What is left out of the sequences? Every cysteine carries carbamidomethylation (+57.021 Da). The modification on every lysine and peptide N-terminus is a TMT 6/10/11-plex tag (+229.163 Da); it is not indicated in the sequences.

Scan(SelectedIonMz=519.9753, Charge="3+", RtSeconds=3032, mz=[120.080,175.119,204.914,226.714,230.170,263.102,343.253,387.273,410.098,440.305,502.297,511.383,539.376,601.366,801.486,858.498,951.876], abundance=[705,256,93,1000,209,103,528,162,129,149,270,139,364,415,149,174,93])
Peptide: LPVFDGVVDLVR (99%)
Mods: only the fixed ones; Calculated mass: 1556.9129 Da; Precursor mass error: -5.7 ppm; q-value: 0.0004; Neutral mass: 1556.904 Da
Peak labels: 175.12 (y1), 387.27 (y3), 502.30 (y4), 601.37 (y5), 343.25 (b1), 440.31 (b2), 539.38 (b3), 801.49 (b5), 858.50 (b6), 511.38 (a3), 263.10 (internal FD), 120.08 (immonium F), 230.17 (intact tag)

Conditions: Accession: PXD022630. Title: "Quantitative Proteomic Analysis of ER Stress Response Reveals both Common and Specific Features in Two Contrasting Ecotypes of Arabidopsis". The sample is from Arabidopsis thaliana. Digest: trypsin. Run on Q Exactive, fragmented with HCD.